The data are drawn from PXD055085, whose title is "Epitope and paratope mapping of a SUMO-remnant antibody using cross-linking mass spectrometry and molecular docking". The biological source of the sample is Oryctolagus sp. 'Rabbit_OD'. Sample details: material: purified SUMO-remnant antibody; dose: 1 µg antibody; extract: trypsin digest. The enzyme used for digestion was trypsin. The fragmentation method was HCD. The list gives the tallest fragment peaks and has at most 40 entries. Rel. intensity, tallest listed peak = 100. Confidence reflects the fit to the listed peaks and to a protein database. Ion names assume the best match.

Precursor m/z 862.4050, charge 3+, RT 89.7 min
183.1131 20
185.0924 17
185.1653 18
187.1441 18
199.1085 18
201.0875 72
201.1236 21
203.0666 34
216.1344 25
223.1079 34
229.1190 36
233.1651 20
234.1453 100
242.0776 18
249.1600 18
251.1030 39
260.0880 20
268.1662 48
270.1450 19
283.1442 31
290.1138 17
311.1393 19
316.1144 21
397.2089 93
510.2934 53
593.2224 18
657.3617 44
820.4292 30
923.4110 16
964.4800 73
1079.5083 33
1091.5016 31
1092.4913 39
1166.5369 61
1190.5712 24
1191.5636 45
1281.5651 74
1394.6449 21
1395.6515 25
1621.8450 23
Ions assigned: y2 234.15; y3 397.21; y3++ 199.11; y4 510.29; y5 657.36; y6 820.43; y8 964.48; y9 1079.51; y10 1166.54; y11 1281.57; y12 1394.64; b2 201.09; b3 316.11; b5 593.22; b8 923.41; b10 1091.50; b11 1190.57; y2-H2O 216.13; int. LD-CO 201.12; int. DS 203.07; int. SY-CO 223.11; int. LD 229.12; int. SDG-H2O 242.08; int. SY 251.10; int. SDG 260.09; int. PAV 268.17; int. TPA 270.15; int. YF-CO 283.14; int. YF 311.14; y12 M+1 1395.65
First choice: AEDNYKTTPAVLDSDGSYFLYSK as its M+1 isotope
Conf.: weak, 45%
Competing matches: another sequence or form, weak, 55%